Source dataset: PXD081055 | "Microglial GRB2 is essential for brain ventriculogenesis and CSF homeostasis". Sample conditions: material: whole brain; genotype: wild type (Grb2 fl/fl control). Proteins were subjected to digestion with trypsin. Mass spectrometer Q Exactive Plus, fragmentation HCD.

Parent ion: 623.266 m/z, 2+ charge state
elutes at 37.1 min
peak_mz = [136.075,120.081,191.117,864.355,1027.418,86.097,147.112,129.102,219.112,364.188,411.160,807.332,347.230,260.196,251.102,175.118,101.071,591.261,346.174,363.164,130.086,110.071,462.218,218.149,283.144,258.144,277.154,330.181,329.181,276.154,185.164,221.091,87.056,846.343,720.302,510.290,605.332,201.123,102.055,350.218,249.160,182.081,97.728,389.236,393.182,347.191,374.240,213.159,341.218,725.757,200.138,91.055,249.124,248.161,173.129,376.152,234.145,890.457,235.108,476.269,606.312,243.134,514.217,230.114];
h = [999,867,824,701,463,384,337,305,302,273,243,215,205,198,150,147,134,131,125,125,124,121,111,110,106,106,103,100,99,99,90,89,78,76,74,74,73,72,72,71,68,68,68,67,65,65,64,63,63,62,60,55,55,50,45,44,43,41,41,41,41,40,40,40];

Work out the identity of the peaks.
147.112: y1+ +K
218.149: y2+ +A
347.191: y3+ +E
462.218: y4+ +D
591.261: y5+ +E
720.302: y6+ +E
807.332: y7+ +S
864.355: y8+ +G
1027.418: y9+ +Y
514.217: y9++
219.112: b2+ +AF
129.102: y1-H2O+
130.086: y1-NH3+
200.138: y2-H2O+
201.123: y2-NH3+
329.181: y3-H2O+
846.343: y8-H2O+
191.117: a2+
221.091: YG internal
102.055: imm. E
120.081: imm. F
136.075: imm. Y

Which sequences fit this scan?
AFYGSEEDEAK
How sure: confident, 99%
Next best: none in contention

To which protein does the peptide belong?
AP-3 complex subunit beta-2 (Ap3b2, Q9JME5), residues 268 to 278.

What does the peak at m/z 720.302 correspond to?
Assignment for m/z 720.302: y6+, i.e. the last 6 residues (EEDEAK), charge 1+.